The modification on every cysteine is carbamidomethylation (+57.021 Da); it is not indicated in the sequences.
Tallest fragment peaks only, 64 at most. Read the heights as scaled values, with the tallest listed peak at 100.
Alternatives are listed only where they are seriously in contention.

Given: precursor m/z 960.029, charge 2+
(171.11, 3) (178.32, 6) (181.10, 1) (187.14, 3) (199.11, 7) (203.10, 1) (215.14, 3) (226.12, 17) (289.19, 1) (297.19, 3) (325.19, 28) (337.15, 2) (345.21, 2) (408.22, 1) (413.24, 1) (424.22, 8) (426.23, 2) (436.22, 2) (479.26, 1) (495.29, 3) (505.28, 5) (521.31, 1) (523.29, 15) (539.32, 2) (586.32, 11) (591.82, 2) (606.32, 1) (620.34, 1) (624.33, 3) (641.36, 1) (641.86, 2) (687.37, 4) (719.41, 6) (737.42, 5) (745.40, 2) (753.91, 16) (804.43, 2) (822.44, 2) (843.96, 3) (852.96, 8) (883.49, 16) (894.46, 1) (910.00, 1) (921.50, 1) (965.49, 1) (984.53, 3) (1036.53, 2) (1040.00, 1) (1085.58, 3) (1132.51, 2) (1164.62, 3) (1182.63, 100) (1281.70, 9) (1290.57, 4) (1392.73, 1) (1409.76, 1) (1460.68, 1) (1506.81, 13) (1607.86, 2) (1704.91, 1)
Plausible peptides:
1. TLPTPQVPTTPVTPAEAAK, very high
Modifications: none | Monoisotopic mass: 1918.0411 Da | Bonds covered: 12 of 18 | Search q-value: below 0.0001
Peak labels:
289.19	y3
586.32	y6
687.37	y7
883.49	y9
984.53	y10
1085.58	y11
1182.63	y12
591.82	y12++
1281.70	y13
641.36	y13++
1409.76	y14
1506.81	y15
753.91	y15++
1607.86	y16
804.43	y16++
1704.91	y17
852.96	y17++
215.14	b2
413.24	b4
737.42	b7
1164.62	y12-H2O
1392.73	y14-NH3
745.40	y15-NH3++
843.96	y17-H2O++
620.34	b6-H2O
719.41	b7-H2O
187.14	a2
171.11	PT-CO internal
181.10	PT-H2O internal
199.11	PT internal
203.10	TT internal
226.12	PQ internal
325.19	PQV internal
424.22	PTPQ internal
426.23	TPQV internal
523.29	PTPQV internal
624.33	PQVPTT internal
641.86	y13++ isotope

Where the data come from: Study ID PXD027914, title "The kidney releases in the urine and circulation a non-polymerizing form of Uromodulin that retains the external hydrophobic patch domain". Sample details: organism: Homo sapiens; method: Orbitrap Fusion Lumos, trypsin digest, EThcD. Digest: trypsin. Peptide fragmentation: HCD.